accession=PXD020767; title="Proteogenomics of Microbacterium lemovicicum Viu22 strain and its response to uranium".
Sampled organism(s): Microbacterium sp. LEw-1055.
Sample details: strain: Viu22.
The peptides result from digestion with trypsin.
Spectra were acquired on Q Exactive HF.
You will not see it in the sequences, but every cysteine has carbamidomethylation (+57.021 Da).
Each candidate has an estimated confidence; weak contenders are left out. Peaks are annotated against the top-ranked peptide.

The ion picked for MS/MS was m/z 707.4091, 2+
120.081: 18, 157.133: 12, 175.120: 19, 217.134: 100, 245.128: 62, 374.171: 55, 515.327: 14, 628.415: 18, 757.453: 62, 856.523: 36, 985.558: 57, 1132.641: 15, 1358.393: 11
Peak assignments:
175.12,y(1)
515.33,y(5)
628.42,y(6)
757.45,y(7)
856.52,y(8)
985.56,y(9)
1132.64,y(10)
157.13,a(2)
217.13,internal PF-CO
245.13,internal PF
374.17,internal PFE
120.08,F immonium
Putative peptide: LAPFEVEIVAVAR
P(correct): 99%
Modifications: none; Theoretical neutral mass: 1412.8028 Da; Mass error: +0.6 ppm; Cleavages seen: 7 of 12; Precursor neutral mass: 1412.804 Da